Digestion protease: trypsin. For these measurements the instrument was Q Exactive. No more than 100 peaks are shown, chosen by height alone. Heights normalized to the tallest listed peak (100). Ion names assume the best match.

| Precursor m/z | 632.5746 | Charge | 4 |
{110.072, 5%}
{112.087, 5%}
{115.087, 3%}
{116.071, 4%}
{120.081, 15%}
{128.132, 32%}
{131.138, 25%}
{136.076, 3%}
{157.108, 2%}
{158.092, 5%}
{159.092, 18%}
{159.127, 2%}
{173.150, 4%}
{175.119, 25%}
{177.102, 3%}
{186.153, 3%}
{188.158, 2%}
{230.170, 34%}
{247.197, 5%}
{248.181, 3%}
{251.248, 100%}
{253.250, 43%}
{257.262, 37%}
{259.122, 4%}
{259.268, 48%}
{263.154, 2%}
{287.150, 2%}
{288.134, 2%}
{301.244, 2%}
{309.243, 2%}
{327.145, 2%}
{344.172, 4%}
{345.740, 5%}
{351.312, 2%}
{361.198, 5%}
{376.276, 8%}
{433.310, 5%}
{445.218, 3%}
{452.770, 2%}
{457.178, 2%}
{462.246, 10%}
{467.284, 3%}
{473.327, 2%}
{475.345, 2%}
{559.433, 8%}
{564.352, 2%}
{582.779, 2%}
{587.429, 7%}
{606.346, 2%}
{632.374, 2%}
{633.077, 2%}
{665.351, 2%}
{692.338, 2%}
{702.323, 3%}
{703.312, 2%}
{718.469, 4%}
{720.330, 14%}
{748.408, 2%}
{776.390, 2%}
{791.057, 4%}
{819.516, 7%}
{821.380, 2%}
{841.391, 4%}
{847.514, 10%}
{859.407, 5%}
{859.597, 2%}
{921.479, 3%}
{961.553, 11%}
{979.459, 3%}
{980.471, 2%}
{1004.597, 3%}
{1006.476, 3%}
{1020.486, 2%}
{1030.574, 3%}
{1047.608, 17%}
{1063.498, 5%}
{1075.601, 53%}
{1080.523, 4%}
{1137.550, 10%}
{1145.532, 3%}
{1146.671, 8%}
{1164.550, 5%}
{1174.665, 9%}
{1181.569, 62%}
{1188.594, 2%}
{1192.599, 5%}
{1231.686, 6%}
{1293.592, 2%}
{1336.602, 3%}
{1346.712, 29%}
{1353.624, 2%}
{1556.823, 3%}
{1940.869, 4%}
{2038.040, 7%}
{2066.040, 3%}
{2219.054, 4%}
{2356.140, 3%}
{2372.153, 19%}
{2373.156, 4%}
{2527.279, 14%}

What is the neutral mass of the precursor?
2526.269 Da, found by subtracting 1.00728 from the m/z and multiplying the difference by 4.

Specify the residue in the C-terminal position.
Arginine (R).

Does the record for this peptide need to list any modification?
Yes: a TMT 6/10/11-plex tag on the N-terminus and a TMT 6/10/11-plex tag on K1.

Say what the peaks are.
175.119 y1 +R, 361.198 y2 +W, 462.246 y3 +T, 720.330 y5 +EE, 1080.523 y8 +GFR, 1181.569 y9 +T, 1353.624 y11 +GD, 1940.869 y17, 587.429 b1 +(tmt)-K(tmt), 718.469 b2 +M, 847.514 b3 +E, 452.770 b4²⁺ +G, 961.553 b5 +G, 1075.601 b6 +N, 1174.665 b7 +V, 1231.686 b8 +G, 1346.712 b9 +D, 2066.040 b15, 157.108 y1-H2O, 158.092 y1-NH3, 344.172 y2-NH3, 445.218 y3-NH3, 702.323 y5-H2O, 859.407 y6-NH3, 1006.476 y7-NH3, 1063.498 y8-NH3, 1164.550 y9-NH3, 582.779 y9-NH3²⁺, 1336.602 y11-NH3, 665.351 b9-NH3²⁺, 559.433 a1, 819.516 a3, 1047.608 a6, 1146.671 a7, 2038.040 a15, 2527.279 parent, 288.134 int TW, 112.087 imm R-NH3, 120.081 imm F, 159.092 imm W, 230.170 cleaved tag, 128.132 tag reporter, 131.138 tag reporter

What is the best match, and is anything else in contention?
(tmt)-K(tmt)MEGGNVGDTGFREETWR 99%

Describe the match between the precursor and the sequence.
That is an error of +0.1 ppm, since the calculated m/z is 632.5746.

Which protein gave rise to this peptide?
Late embryogenesis abundant protein ECP63-like domain-containing protein (KIW84_062107, A0A9D5A5D8, Pisum sativum), residues 302 to 319.

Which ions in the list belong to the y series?
y1, y2, y3, y5, y8, y9, y11 and y17.

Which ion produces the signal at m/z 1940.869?
m/z: 1940.869 | Ion: y17 | Description: the last 17 residues (MEGGNVGDTGFREETWR), charge 1+